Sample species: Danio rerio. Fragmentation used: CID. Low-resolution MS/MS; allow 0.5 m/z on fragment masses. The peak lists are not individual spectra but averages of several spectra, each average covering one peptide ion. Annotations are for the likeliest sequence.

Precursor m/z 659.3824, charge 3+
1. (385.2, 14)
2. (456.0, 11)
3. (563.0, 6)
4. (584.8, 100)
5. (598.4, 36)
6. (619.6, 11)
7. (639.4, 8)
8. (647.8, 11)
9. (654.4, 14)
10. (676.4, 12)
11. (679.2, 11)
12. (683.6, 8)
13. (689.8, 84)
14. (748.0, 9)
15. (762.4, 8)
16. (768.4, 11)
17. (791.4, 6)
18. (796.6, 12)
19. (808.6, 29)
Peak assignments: y3 +LPR (385.2); y5 +YA (619.6); y6 +G (676.4); y11²⁺ (584.8); y13²⁺ +PL (689.8); b6 (598.4); b8 +PL (808.6); b16²⁺ (796.6); b8-NH3 (791.4)
Suggested sequence: AVISNIPLPPGLQGYALPR [90%]
PTMs: none
Molecular formula: C92H150N24O24
Monoisotopic mass: 1975.1255 Da
Share of listed intensity explained: 76%
Residues whose order the peaks leave open: A1-I6, P7-L8, P9-Q13, Y15-A16, L17-R19